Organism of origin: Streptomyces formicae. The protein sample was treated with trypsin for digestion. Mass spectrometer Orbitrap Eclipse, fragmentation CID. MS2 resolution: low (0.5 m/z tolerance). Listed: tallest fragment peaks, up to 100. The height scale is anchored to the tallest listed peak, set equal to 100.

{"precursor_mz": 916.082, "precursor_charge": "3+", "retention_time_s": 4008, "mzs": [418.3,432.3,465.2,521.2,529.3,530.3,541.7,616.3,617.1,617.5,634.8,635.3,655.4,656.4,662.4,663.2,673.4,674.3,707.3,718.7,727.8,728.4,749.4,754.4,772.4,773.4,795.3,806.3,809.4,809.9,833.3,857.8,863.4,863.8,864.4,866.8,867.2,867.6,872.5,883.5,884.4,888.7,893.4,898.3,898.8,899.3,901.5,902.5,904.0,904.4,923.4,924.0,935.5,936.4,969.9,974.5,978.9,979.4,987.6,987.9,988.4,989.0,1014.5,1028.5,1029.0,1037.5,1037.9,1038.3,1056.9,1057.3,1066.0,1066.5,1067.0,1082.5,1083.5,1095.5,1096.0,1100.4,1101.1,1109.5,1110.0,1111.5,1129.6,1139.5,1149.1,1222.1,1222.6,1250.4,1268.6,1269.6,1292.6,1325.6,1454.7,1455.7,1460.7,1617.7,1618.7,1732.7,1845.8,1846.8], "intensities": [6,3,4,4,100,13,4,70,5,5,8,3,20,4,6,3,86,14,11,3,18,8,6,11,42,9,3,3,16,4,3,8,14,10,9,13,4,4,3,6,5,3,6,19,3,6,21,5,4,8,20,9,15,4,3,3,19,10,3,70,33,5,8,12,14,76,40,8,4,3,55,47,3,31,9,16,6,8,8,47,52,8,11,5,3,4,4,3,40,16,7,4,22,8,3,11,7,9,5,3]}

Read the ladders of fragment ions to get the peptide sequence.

With a charge of 3+, the precursor at m/z 916.082 amounts to 2745.224 Da as a neutral molecule.

y series, read from the C-terminus, beginning at water plus a proton (19.018):
y? 432.3: +413.3 = a gap that this step does not resolve
y? 529.3: +97.0 = P
y? 616.3: +87.0 = S
y? 673.4: +57.1 = G
y? 772.4: +99.0 = V
y? 901.5: +129.1 = E
y? 1014.5: +113.0 = L/I
y? 1129.6: +115.1 = D
y? 1292.6: +163.0 = Y
Going from the last y ion to the whole peptide (MH+): 1453.6 = a gap that this step does not resolve

We read the b series from the N-terminus, starting from a proton (1.007):
b1 418.3: +417.3 = L/I with the terminal +304.21
b3 662.4: +244.1 = a mass that would fit D + E, or F + P, or L/I + M, or M(+15.99) + P
b4 749.4: +87.0 = S
b? 935.5: +186.1 = a mass that would fit W, or A + D, or E + G, or S + V
b? 1082.5: +147.0 = maybe F, or M(+15.99)
b? 1139.5: +57.0 = G
b? 1268.6: +129.1 = E
b? 1325.6: +57.0 = G
b? 1454.7: +129.1 = E
b? 1617.7: +163.0 = Y
b? 1732.7: +115.0 = D
b? 1845.8: +113.1 = L/I

From these steps alone: [TMTpro]-L<244.1>S<186.1><147.0>GEGEYDLEVGSP<413.3>. Leu and Ile weigh the same, so both are written L.

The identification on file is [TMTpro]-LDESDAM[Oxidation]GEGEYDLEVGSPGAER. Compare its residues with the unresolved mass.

244.1 Da is DE, whose residues add up to 244.070.
186.1 Da is DA, whose residues add up to 186.064.
147.0 Da is M[Oxidation], whose residues add up to 147.035.
413.3 Da is GAER, whose residues add up to 413.202.
Whole peptide: calculated 2745.225 Da, measured 2745.224.

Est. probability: 99%
Fragment annotation: 418.3 = b1, 432.3 = y4, 529.3 = y5, 530.3 = y5 iso1, 616.3 = y6, 617.1 = y6 iso1, 634.8 = b9²⁺, 655.4 = y7-H2O, 662.4 = b3, 663.2 = b3 iso1, 673.4 = y7, 674.3 = y7 iso1, 727.8 = b11²⁺, 749.4 = b4, 754.4 = y8-H2O, 772.4 = y8, 773.4 = y8 iso1, 809.4 = b12²⁺, 857.8 = b13-H2O²⁺, 866.8 = b13²⁺, 883.5 = y9-H2O, 901.5 = y9, 902.5 = y9 iso1, 923.4 = b14²⁺, 935.5 = b6, 936.4 = b6 iso1, 978.9 = b15-H2O²⁺, 987.9 = b15²⁺, 1014.5 = y10, 1028.5 = b16-H2O²⁺, 1037.5 = b16²⁺, 1066.0 = b17²⁺, 1082.5 = b7, 1083.5 = b7 iso1, 1109.5 = b18²⁺, 1129.6 = y11, 1139.5 = b8, 1149.1 = b19-H2O²⁺, 1222.1 = b21²⁺, 1268.6 = b9, 1269.6 = b9 iso1, 1292.6 = y12, 1325.6 = b10, 1454.7 = b11, 1455.7 = b11 iso1, 1460.7 = y14-H2O, 1617.7 = b12, 1618.7 = b12 iso1, 1732.7 = b13, 1845.8 = b14, 1846.8 = b14 iso1